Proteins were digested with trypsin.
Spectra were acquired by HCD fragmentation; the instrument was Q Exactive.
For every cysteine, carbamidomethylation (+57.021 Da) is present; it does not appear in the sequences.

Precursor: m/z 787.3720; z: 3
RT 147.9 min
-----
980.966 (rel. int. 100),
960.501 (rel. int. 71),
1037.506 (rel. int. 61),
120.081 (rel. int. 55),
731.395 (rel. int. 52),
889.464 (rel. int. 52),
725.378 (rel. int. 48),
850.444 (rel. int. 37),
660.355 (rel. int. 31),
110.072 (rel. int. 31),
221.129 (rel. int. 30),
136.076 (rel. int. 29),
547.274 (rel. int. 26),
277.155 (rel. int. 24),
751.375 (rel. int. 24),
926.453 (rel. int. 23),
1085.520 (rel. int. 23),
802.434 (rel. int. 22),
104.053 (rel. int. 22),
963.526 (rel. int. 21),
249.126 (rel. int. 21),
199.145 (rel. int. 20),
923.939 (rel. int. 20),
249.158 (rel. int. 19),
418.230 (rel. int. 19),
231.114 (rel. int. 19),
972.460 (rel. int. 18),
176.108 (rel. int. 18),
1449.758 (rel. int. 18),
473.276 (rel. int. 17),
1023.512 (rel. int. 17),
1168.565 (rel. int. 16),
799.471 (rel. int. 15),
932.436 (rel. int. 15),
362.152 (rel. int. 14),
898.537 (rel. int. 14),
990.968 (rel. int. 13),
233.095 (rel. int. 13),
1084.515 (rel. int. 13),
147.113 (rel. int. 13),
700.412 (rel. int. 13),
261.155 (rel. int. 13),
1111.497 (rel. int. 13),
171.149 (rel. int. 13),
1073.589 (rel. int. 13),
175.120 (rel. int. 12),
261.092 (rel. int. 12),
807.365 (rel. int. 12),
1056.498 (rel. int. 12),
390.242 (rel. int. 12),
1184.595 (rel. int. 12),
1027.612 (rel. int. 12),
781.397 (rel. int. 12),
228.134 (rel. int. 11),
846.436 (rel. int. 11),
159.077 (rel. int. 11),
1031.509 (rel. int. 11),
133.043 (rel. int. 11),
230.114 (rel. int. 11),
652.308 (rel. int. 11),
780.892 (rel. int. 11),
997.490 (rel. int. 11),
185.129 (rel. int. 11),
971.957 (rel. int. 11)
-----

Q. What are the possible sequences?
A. FTMECLEPAIHVYELHENK
Estimated probability: 99%

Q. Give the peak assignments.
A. y1 = 147.113, y2 = 261.155, y7 = 932.436, y8 = 1031.509, y9 = 1168.565, y12 = 1449.758, y12^2+ = 725.378, y14^2+ = 846.436, y15^2+ = 926.453, y16^2+ = 990.968, y17^2+ = 1056.498, b2 = 249.126, y6-H2O = 751.375, y13-H2O^2+ = 780.892, y13-NH3^2+ = 781.397, b2-H2O = 231.114, b3-H2O = 362.152, a2 = 221.129, M immonium = 104.053, H immonium = 110.072, F immonium = 120.081, C(cam) immonium = 133.043, Y immonium = 136.076